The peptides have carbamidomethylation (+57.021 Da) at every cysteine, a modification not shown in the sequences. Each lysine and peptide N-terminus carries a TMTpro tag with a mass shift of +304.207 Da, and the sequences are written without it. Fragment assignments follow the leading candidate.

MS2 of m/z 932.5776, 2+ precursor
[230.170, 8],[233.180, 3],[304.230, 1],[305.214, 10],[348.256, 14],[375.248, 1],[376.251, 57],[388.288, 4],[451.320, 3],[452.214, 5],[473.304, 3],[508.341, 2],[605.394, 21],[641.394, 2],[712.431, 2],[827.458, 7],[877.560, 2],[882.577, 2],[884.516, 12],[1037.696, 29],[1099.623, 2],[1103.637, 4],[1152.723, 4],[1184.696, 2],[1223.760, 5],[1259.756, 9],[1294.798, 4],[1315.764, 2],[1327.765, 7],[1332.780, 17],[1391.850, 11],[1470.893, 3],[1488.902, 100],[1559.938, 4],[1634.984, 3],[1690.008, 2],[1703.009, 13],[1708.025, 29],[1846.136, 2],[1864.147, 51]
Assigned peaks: whole tag at 305.21 | a1 at 348.26 | b1 at 376.25 | y1 at 451.32 | internal PPAAD at 452.21 | b2 at 473.30 | y2 at 508.34 | y3 at 605.39 | b4 at 641.39 | b5 at 712.43 | b6 at 827.46 | internal PPAADK at 884.52 | y4 at 1037.70 | y5 at 1152.72 | y6 at 1223.76 | b7 at 1259.76 | y7 at 1294.80 | y8 at 1391.85 | y9-H2O at 1470.89 | y9 at 1488.90 | p at 1864.15
Leading candidate: APPAADKPGK
Chance of being right: 0.99
Error: +0.4 ppm; Matched intensity: 77%; Cleavages seen: 9 of 9; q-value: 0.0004; Protein's organism: Python bivittatus; Measured neutral mass: 1863.141 Da

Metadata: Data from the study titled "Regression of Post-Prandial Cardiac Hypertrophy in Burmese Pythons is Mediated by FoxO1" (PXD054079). The biological source of the sample is Python bivittatus. Recorded for this sample: material: heart ventricle tissue; mixed: pooled feeding timepoints (TMT multiplex). Cleavage enzyme: trypsin. Instrument = Q Exactive HF-X. Peaks come from MaxQuant's processed lists, in which most multiply charged fragments are given as 1+.